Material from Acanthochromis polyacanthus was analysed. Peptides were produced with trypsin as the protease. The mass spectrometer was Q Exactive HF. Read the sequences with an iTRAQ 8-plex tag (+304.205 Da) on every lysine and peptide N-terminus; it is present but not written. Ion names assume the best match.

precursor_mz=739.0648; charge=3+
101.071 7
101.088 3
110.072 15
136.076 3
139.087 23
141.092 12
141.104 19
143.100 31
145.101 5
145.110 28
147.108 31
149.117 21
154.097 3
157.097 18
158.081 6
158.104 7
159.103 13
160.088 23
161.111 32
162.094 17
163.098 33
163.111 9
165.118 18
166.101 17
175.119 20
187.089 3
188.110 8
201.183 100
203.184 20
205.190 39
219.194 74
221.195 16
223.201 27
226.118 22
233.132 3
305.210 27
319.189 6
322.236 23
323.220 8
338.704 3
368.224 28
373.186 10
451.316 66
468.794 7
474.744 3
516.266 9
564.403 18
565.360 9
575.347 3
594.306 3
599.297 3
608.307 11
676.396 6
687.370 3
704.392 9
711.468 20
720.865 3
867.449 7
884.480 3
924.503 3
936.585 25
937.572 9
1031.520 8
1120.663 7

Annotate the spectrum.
{"y1 +K": 451.316, "y2 +I": 564.403, "y3 +F": 711.468, "y5 +PQ": 936.585, "y5++": 468.794, "y7 +PS": 1120.663, "b2 +NR": 575.347, "b3 +E": 704.392, "b5++ +PM[Oxidation]": 474.744, "b3-NH3": 687.370, "b5-CH4SO": 884.480, "b6-CH4SO": 1031.520, "a3": 676.396, "immonium Q": 101.071, "tag ion": 305.210}

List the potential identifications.
* NREPM[Oxidation]M[Oxidation]PSPQFIK, near certain, 99%